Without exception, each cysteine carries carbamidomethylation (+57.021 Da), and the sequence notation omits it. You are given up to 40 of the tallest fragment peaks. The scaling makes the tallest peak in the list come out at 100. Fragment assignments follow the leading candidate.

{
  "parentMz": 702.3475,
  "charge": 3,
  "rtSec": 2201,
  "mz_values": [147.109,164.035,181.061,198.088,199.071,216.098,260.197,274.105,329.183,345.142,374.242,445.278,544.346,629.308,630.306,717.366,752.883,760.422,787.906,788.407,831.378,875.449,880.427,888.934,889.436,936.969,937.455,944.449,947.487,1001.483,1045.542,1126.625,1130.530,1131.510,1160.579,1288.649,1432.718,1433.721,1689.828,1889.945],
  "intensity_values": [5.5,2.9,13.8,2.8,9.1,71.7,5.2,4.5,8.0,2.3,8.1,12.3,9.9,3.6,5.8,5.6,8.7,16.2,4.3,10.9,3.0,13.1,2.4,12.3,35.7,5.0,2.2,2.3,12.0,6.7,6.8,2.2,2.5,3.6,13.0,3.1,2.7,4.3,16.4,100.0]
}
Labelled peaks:
198.088,b2-H2O
199.071,b2-NH3
216.098,b2
260.197,y2
274.105,int. SDA
329.183,b3
345.142,int. SDAA
374.242,y3
445.278,y4
544.346,y5
760.422,y7
787.906,y16++
875.449,y8
880.427,y18-NH3++
888.934,y18++
936.969,y19-NH3++
1160.579,y11
1432.718,y14
1433.721,y14 isotope
1689.828,y17
1889.945,y19
Suggested sequence: SQLSDAAGSKDVADSEVANLK (confident, 99%)
Modified residues: none
Elemental formula: C86H145N25O36
Mass error: -3.7 ppm

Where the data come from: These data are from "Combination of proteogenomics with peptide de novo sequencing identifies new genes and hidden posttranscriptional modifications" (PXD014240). The analysed material came from Sordaria macrospora. Conditions of this sample: strain: R19027 (wild type); genotype: wild type; genome: PRJNA391581; material: mycelium; time: 7 days; medium: BMM liquid medium; method: trypsin digestion, pH 8. Protein cleavage by trypsin.